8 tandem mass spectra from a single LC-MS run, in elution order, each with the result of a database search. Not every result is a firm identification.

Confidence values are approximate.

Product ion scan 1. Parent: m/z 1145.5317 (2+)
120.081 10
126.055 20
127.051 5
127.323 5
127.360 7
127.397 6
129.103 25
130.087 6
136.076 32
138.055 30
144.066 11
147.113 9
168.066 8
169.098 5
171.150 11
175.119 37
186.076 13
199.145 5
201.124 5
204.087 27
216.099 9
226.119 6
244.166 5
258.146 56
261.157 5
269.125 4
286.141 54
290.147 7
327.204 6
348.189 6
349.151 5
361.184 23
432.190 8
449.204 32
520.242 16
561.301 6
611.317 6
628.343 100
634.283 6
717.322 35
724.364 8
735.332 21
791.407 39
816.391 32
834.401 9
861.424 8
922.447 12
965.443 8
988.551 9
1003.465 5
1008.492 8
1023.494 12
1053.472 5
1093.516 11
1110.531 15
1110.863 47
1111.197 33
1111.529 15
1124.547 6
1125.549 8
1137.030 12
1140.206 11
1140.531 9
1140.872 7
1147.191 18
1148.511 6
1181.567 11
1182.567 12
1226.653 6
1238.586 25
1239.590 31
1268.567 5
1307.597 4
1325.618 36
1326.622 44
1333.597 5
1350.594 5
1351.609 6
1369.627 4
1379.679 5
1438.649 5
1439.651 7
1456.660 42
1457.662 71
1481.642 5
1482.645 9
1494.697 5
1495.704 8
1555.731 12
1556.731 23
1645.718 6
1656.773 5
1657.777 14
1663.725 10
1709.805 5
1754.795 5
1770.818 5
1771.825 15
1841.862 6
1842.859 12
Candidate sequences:
* (+57.02)-DLYANTVMSGGTTMYPGIADR [60%]
* D(+57.02)LYANTVMSGGTTMYPGIADR [5%]
Ion assignments, taking the likeliest candidate: 136.076 [imm(Y)]; 175.119 [y1]; 201.124 [internal TV]; 216.099 [internal NT]; 258.146 [a2]; 286.141 [b2]; 290.147 [y2]; 349.151 [internal YAN]; 361.184 [y3]; 449.204 [b3]; 520.242 [b4]; 611.317 [y6-NH3]; 628.343 [y6]; 634.283 [b5]; 717.322 [b6-H2O]; 735.332 [b6]; 791.407 [y7]; 816.391 [b7-H2O]; 834.401 [b7]; 922.447 [y8]; 965.443 [b8]; 1023.494 [y9]; 1124.547 [y10]; 1125.549 [y10 13C]; 1148.511 [b11-H2O]; 1181.567 [y11]; 1182.567 [y11 13C]; 1238.586 [y12]; 1239.590 [y12 13C]; 1307.597 [y13-H2O]; 1325.618 [y13]; 1326.622 [y13 13C]; 1350.594 [b13-H2O]; 1351.609 [b13-H2O 13C]; 1438.649 [y14-H2O]; 1439.651 [y14-H2O 13C]; 1456.660 [y14]; 1457.662 [y14 13C]; 1481.642 [b14-H2O]; 1555.731 [y15]; 1656.773 [y16]; 1770.818 [y17]; 1841.862 [y18]; 1842.859 [y18 13C]

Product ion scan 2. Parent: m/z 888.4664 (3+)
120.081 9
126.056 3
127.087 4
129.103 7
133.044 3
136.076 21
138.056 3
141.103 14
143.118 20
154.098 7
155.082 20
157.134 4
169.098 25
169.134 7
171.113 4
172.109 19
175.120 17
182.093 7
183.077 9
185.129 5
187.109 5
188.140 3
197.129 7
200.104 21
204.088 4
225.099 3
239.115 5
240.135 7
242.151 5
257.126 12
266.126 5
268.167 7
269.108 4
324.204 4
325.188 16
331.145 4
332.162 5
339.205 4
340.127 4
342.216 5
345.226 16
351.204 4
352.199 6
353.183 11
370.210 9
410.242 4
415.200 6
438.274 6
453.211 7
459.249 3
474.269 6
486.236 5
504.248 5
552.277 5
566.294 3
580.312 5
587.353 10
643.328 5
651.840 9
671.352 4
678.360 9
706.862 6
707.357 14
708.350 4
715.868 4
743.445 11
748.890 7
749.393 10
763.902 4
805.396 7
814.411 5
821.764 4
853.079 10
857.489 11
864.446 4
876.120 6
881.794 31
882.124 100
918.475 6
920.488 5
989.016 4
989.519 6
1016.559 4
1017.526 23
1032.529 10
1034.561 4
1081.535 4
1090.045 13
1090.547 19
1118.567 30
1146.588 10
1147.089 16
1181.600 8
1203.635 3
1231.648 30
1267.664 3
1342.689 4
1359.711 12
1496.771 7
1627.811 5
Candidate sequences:
* QAGLIDSHLVMHQLTC(+57.02)NGVLEGIR picked at isotope +2 [99%]
Mods: carbamidomethylation on C16 | Calculated monoisotopic mass: 2660.3527 Da | Share of listed intensity explained: 69%
Ion assignments: 133.044 [imm(C(cam))]; 143.118 [internal GL-CO]; 171.113 [internal GL]; 172.109 [a2]; 175.120 [y1]; 182.093 [b2-H2O]; 183.077 [b2-NH3]; 200.104 [b2]; 225.099 [internal SH]; 239.115 [b3-H2O]; 242.151 [internal QL]; 257.126 [b3]; 266.126 [internal HQ]; 269.108 [internal MH]; 340.127 [internal DSH]; 342.216 [a4]; 345.226 [y3]; 352.199 [b4-H2O]; 353.183 [b4-NH3]; 370.210 [b4]; 453.211 [internal IDSH]; 459.249 [b9-H2O 2+]; 474.269 [y4]; 580.312 [b6-H2O]; 587.353 [y5]; 643.328 [b12-NH3 2+]; 651.840 [b12 2+]; 671.352 [y12-H2O 2+]; 706.862 [b13-H2O 2+]; 707.357 [b13-NH3 2+]; 715.868 [b13 2+]; 743.445 [y7]; 748.890 [y13 2+]; 749.393 [y13 2+ 13C]; 763.902 [b14-NH3 2+]; 814.411 [y14 2+]; 857.489 [y8]; 881.794 [parent-H2O 3+]; 882.124 [parent-NH3 3+]; 918.475 [b9-NH3]; 920.488 [y16 2+]; 989.016 [y17 2+]; 989.519 [y17 2+ 13C]; 1016.559 [b10-H2O]; 1017.526 [y9]; 1032.529 [y18 2+]; 1034.561 [b10]; 1081.535 [y19-NH3 2+]; 1090.045 [y19 2+]; 1090.547 [y19 2+ 13C]; 1118.567 [y10]; 1146.588 [y20 2+]; 1147.089 [y20 2+ 13C]; 1231.648 [y11]; 1342.689 [y12-NH3]; 1359.711 [y12]; 1496.771 [y13]; 1627.811 [y14]

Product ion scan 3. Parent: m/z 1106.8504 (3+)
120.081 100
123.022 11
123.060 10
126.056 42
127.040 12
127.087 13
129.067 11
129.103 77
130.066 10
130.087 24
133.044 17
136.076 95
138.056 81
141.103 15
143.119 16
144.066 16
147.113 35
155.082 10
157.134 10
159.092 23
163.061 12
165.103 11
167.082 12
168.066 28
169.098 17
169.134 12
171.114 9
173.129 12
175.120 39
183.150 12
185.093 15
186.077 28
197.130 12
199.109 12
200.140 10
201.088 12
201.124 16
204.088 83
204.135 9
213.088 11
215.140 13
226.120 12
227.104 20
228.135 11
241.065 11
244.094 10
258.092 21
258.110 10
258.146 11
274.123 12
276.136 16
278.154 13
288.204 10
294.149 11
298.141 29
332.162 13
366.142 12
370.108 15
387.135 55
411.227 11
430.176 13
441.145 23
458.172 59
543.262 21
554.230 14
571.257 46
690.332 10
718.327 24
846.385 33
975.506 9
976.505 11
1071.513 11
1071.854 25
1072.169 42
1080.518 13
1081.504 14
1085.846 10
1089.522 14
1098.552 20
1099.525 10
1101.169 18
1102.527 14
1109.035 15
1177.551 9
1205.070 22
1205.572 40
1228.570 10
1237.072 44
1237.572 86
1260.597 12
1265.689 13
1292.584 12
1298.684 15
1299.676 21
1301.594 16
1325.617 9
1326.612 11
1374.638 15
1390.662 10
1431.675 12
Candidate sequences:
* C(+57.02)PEALFQPSFWGME(+14.02)AC(+57.02)GIHETTYNSIMK [20%]
* C(+57.02)PEALFQPSFWGMEAC(+57.02)GIHE(+14.02)TTYNSIMK [15%]
Ion assignments, taking the likeliest candidate: 120.081 [imm(F)]; 129.103 [y1-H2O]; 130.087 [y1-NH3]; 133.044 [a1]; 136.076 [imm(Y)]; 147.113 [y1]; 159.092 [imm(W)]; 258.092 [b2]; 278.154 [y2]; 298.141 [internal PEA]; 332.162 [internal PSF]; 387.135 [b3]; 411.227 [internal PEAL]; 430.176 [a4]; 458.172 [b4]; 543.262 [a5]; 571.257 [b5]; 690.332 [a6]; 718.327 [b6]; 846.385 [b7]; 1101.169 [parent-NH3 3+]; 1177.551 [b10]; 1205.572 [y10-H2O]; 1292.584 [y22-NH3 2+]

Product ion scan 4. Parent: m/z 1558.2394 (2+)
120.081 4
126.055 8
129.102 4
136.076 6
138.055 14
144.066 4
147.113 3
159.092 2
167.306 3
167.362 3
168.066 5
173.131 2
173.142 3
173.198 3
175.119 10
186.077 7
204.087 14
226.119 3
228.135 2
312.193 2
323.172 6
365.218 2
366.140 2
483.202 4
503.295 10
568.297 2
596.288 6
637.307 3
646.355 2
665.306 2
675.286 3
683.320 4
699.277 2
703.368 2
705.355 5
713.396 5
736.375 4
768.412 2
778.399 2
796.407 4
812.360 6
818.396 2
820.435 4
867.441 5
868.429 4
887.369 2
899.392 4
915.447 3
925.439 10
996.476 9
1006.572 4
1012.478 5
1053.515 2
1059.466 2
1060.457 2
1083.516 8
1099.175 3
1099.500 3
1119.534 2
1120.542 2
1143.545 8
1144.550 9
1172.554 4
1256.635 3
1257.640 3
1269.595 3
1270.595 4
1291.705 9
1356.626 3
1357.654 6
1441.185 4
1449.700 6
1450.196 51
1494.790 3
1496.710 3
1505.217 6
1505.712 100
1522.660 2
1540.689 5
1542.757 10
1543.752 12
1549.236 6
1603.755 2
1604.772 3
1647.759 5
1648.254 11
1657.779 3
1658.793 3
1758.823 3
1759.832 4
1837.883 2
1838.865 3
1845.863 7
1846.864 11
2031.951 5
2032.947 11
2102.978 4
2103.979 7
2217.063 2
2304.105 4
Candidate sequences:
* TDPPQC(+57.02)LSLAWSTDGQTLFAGYSDNTIR picked at isotope +1 [85%]
Mods: carbamidomethylation on C6 | Calculated monoisotopic mass: 3113.4400 Da | Share of listed intensity explained: 46%
Ion assignments: 120.081 [imm(F)]; 136.076 [imm(Y)]; 159.092 [imm(W)]; 175.119 [y1]; 323.172 [internal PPQ]; 483.202 [internal PPQC(+57.02)]; 503.295 [y4]; 596.288 [internal PPQC(+57.02)L]; 683.320 [internal PPQC(+57.02)LS]; 699.277 [b6]; 705.355 [y6]; 812.360 [b7]; 899.392 [b8]; 925.439 [y8]; 996.476 [y9]; 1012.478 [b9]; 1083.516 [b10]; 1143.545 [y10]; 1144.550 [y10 13C]; 1256.635 [y11]; 1257.640 [y11 13C]; 1269.595 [b11]; 1270.595 [b11 13C]; 1356.626 [b12]; 1441.185 [y26-NH3 2+]; 1449.700 [y26 2+]; 1450.196 [y26 2+ 13C]; 1542.757 [y14]; 1543.752 [y14 13C]; 1657.779 [y15]; 1658.793 [y15 13C]; 1758.823 [y16]; 1759.832 [y16 13C]; 1845.863 [y17]; 1846.864 [y17 13C]; 2031.951 [y18]; 2032.947 [y18 13C]; 2102.978 [y19]; 2103.979 [y19 13C]

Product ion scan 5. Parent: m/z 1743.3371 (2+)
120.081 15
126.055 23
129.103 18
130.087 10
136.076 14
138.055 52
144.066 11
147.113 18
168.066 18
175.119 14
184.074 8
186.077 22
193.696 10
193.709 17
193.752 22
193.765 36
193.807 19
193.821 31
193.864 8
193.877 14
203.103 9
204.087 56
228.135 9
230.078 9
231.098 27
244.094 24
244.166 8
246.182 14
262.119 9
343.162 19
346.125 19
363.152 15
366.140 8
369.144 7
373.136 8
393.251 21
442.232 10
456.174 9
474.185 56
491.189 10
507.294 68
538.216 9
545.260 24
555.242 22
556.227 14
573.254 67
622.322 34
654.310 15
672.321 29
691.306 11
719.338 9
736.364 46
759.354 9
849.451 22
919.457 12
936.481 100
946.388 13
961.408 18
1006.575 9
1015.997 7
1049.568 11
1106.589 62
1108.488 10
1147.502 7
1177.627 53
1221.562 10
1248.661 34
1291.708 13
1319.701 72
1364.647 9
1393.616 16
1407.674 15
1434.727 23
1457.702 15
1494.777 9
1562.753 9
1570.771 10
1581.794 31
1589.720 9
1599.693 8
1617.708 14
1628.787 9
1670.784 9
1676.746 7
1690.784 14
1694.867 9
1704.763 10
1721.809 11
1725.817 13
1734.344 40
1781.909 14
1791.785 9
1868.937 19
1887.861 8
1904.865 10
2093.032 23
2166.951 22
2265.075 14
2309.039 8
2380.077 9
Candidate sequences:
* TEDQVVSSDFIGDSHSSIFDAAAGISLNDNFVK [99%]
Mods: none | Calculated monoisotopic mass: 3484.6270 Da | Share of listed intensity explained: 67%
Ion assignments: 120.081 [imm(F)]; 129.103 [y1-H2O]; 130.087 [y1-NH3]; 147.113 [y1]; 203.103 [a2]; 228.135 [internal QV]; 230.078 [internal ND]; 231.098 [b2]; 244.094 [internal DQ]; 246.182 [y2]; 262.119 [internal NF]; 343.162 [internal DQV]; 346.125 [b3]; 373.136 [internal EDQ]; 393.251 [y3]; 442.232 [internal DQVV]; 456.174 [b4-H2O]; 474.185 [b4]; 491.189 [internal NDNF]; 507.294 [y4]; 545.260 [a5]; 555.242 [b5-H2O]; 556.227 [b5-NH3]; 573.254 [b5]; 622.322 [y5]; 654.310 [b6-H2O]; 672.321 [b6]; 719.338 [y6-NH3]; 736.364 [y6]; 759.354 [b7]; 849.451 [y7]; 919.457 [y8-NH3]; 936.481 [y8]; 961.408 [b9]; 1049.568 [y9]; 1106.589 [y10]; 1108.488 [b10]; 1177.627 [y11]; 1221.562 [b11]; 1248.661 [y12]; 1319.701 [y13]; 1393.616 [b13]; 1407.674 [y27 2+]; 1434.727 [y14]; 1570.771 [y30 2+]; 1581.794 [y15]; 1589.720 [a15]; 1599.693 [b15-H2O]; 1617.708 [b15]; 1694.867 [y16]; 1781.909 [y17]; 1791.785 [b17]; 1868.937 [y18]; 1904.865 [b18]; 2093.032 [y20]; 2166.951 [b20]; 2265.075 [y22]; 2309.039 [b22]; 2380.077 [b23]

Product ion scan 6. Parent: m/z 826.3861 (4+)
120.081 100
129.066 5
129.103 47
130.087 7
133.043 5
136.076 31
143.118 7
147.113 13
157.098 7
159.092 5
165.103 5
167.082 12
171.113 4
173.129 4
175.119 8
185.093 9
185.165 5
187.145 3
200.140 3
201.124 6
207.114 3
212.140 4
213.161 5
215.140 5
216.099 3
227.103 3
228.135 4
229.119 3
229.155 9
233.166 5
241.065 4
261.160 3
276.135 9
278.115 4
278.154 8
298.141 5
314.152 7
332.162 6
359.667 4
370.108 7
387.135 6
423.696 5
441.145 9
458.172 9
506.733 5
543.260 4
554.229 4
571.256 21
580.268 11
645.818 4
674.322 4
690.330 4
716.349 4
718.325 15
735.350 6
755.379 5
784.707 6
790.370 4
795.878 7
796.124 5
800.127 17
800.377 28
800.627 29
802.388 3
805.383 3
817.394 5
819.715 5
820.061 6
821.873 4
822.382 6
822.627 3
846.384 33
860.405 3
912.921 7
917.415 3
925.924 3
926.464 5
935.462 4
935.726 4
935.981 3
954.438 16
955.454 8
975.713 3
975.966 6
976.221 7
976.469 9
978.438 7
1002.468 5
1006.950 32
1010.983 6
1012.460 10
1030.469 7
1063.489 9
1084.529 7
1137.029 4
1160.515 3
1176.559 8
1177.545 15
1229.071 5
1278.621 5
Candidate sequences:
* C(+57.02)PEALFQPSFLGMESC(+57.02)GIH(+57.02)ETVYNSIMK [85%]
Mods: carbamidomethylation on C1, carbamidomethylation on C16 and carbamidomethylation on H19 | Calculated monoisotopic mass: 3301.4916 Da | Share of listed intensity explained: 61%
Ion assignments: 120.081 [imm(F)]; 129.103 [y1-H2O]; 130.087 [y1-NH3]; 133.043 [a1]; 136.076 [imm(Y)]; 143.118 [internal LG-CO]; 147.113 [y1]; 157.098 [internal PS-CO]; 167.082 [internal PS-H2O]; 171.113 [internal LG]; 173.129 [internal TV-CO]; 185.093 [internal PS]; 201.124 [internal TV]; 227.103 [internal PE]; 233.166 [internal LF-CO]; 261.160 [internal LF]; 276.135 [internal FQ]; 278.115 [internal YN]; 278.154 [y2]; 298.141 [internal PEA]; 314.152 [internal PSF-H2O]; 332.162 [internal PSF]; 387.135 [b3]; 458.172 [b4]; 543.260 [a5]; 571.256 [b5]; 690.330 [a6]; 716.349 [y12-NH3 2+]; 718.325 [b6]; 755.379 [y6]; 795.878 [y13-H2O 2+]; 819.715 [y21 3+]; 821.873 [parent-H2O 4+]; 846.384 [b7]; 912.921 [y15 2+]; 978.438 [y16 2+]; 1002.468 [a9]; 1006.950 [y17 2+]; 1012.460 [b9-H2O]; 1030.469 [b9]; 1063.489 [y18 2+]; 1084.529 [y9]; 1137.029 [y19 2+]; 1160.515 [b10-NH3]; 1177.545 [b10]; 1229.071 [y21 2+]; 1278.621 [y10]

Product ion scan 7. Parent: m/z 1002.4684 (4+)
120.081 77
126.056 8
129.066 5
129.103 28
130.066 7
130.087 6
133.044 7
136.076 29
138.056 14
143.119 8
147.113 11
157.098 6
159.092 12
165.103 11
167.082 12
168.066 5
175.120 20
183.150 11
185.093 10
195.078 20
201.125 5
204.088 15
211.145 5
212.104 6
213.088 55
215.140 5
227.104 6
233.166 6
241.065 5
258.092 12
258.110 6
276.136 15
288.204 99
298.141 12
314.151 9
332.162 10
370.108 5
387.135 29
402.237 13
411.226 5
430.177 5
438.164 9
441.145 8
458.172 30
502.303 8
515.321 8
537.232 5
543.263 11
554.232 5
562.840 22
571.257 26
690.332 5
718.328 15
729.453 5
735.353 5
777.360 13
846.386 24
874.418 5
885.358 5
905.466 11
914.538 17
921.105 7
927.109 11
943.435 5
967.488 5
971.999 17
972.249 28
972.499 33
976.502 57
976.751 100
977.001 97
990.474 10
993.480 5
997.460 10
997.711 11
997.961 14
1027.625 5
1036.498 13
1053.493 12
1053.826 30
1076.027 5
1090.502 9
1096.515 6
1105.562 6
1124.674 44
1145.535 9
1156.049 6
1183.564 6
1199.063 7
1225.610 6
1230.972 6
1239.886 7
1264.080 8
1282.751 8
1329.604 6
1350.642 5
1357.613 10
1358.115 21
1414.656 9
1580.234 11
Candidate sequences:
* C(+57.02)PEALFQPSFLGMESC(+57.02)GIHETVYNSIMKC(+57.02)DVDIR picked at isotope +3 [75%]
* C(+57.02)PEALFQPSFLGMESC(+57.02)GIHETVYN(+0.98)SIMKC(+57.02)DVDIR picked at isotope +2 [25%]
Ion assignments, taking the likeliest candidate: 120.081 [imm(F)]; 133.044 [a1]; 136.076 [imm(Y)]; 175.120 [y1]; 258.092 [b2]; 288.204 [y2]; 298.141 [internal PEA]; 314.151 [internal PSF-H2O]; 332.162 [internal PSF]; 387.135 [b3]; 411.226 [internal PEAL]; 430.177 [a4]; 458.172 [b4]; 502.303 [y4]; 543.263 [a5]; 571.257 [b5]; 690.332 [a6]; 718.328 [b6]; 777.360 [y6]; 846.386 [b7]; 943.435 [b8]; 990.474 [y16 2+]; 997.460 [parent-NH3 4+]; 997.711 [parent-NH3 4+ 13C]; 997.961 [parent-NH3 4+ 13C2]; 1036.498 [y8]; 1053.493 [y27 3+]; 1053.826 [y27 3+ 13C]; 1199.063 [y20 2+]; 1357.613 [y23 2+]; 1358.115 [y23 2+ 13C]

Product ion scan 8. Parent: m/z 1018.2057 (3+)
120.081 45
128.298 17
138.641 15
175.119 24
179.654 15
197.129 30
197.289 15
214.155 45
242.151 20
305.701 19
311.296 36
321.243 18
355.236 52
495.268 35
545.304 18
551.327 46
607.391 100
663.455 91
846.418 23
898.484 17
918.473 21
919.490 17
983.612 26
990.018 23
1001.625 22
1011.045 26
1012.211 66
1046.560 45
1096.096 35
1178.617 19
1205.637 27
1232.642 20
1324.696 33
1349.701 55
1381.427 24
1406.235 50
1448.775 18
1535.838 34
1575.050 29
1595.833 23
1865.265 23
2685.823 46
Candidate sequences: no peptide assigned

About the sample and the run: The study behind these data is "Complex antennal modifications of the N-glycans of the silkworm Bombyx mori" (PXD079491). The biological material was derived from Bombyx mori. The sample: extract: HILIC glycopeptide enrichment, trypsin in-solution digest. The sample was digested using trypsin. The mass spectrometer used was Q Exactive HF, with HCD as the fragmentation method.